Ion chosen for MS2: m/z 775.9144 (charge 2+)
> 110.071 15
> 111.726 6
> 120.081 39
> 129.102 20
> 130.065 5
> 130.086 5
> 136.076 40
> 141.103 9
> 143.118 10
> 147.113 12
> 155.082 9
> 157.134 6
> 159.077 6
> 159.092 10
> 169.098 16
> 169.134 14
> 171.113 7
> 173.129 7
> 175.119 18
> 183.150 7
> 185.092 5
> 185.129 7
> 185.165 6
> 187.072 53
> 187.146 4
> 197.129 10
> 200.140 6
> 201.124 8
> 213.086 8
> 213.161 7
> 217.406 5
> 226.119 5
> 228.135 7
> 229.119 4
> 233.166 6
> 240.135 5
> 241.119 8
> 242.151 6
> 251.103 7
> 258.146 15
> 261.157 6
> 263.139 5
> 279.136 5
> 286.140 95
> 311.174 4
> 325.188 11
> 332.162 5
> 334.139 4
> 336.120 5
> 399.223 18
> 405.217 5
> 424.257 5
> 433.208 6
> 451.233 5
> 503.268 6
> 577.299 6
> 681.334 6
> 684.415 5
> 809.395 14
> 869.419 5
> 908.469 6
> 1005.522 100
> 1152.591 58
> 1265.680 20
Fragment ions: 175.119 [y1] | 451.233 [y3] | 681.334 [y5] | 809.395 [y6] | 908.469 [y7] | 1005.522 [y8] | 503.268 [y8++] | 1152.591 [y9] | 1265.680 [y10] | 187.072 [b2] | 286.140 [b3] | 399.223 [b4] | 159.077 [a2] | 258.146 [a3] | 143.118 [int(AV-CO)] | 169.134 [int(PV-CO)] | 171.113 [int(AV)] | 185.165 [int(VI-CO)] | 197.129 [int(PV)] | 200.140 [int(VQ-CO)] | 213.161 [int(VI)] | 228.135 [int(VQ)] | 325.188 [int(PVQ)] | 424.257 [int(PVQV)] | 120.081 [imm. F]
Suggested sequence: DAVIFPVQVMFER [very strong]
Bonds covered: 9 of 12
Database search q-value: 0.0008
Protein match: Hypoxia up-regulated protein 1 (A0A1V0QBC5)
Protein positions: 442-454
Precursor neutral mass: 1549.814 Da
Residues whose order the peaks leave open: D1-A2, V9-M10, F11-E12

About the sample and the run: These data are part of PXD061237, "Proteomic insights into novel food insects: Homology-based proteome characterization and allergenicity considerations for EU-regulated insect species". Protein cleavage by trypsin. Note that the instrument was Q Exactive HF.